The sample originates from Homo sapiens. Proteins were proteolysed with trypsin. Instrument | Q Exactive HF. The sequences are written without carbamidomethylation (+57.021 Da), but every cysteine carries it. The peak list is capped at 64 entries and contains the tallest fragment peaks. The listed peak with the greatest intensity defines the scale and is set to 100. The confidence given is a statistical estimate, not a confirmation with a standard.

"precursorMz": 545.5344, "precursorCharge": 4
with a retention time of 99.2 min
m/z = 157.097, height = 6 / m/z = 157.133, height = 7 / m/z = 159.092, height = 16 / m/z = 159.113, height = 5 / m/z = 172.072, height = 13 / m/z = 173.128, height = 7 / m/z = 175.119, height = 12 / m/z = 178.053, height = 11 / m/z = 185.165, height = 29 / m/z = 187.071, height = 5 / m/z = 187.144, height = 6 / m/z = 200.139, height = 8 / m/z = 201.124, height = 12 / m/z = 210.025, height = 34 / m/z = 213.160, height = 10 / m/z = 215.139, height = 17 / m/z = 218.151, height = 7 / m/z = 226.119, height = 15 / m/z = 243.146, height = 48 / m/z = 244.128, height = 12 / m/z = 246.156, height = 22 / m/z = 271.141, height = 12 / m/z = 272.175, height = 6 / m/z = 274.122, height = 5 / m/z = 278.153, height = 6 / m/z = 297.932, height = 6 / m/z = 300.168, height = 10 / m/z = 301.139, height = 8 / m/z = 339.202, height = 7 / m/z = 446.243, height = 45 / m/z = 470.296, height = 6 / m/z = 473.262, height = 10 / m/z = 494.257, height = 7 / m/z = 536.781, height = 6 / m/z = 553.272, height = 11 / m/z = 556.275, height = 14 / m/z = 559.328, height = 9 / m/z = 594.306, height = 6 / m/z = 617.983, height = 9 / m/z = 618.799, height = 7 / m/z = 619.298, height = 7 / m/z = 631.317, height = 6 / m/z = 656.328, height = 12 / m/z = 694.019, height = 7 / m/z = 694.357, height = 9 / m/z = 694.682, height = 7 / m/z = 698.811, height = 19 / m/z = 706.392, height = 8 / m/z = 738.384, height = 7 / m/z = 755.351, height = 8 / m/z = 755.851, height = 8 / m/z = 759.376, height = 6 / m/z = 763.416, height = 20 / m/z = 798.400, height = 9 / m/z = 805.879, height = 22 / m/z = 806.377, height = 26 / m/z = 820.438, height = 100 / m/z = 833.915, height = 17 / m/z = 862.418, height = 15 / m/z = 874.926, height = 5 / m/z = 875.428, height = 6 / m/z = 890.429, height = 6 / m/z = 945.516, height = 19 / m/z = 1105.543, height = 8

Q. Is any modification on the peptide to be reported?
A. The answer is no.

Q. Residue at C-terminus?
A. Lysine, written K.

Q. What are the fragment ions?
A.
218.151 y2 +AK
945.516 y8
473.262 y8²⁺
1105.543 y9 +C
553.272 y9²⁺
618.799 y10²⁺ +M
698.811 y11²⁺ +C
755.351 y12²⁺ +L
805.879 y13²⁺ +T
862.418 y14²⁺ +L
617.983 y15³⁺ +K
656.328 y16³⁺ +D
694.019 y17³⁺ +L
213.160 b2 +VL
200.139 y2-H2O
201.124 y2-NH3
185.165 a2
470.296 int(LDKL)
619.298 y10²⁺ M+1
694.357 y17³⁺ M+1
755.851 y12²⁺ M+1
806.377 y13²⁺ M+1

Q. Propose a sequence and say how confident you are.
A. VLDKLTLCMCPERPFTAK
ID confidence: 99%

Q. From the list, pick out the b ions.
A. b2.

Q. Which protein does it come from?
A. Three prime repair exonuclease 2 (TREX2, Q9BQ50), residues 56 to 73.

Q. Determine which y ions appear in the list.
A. y2, y8, y9, y10, y11, y12, y13, y14, y15, y16 and y17.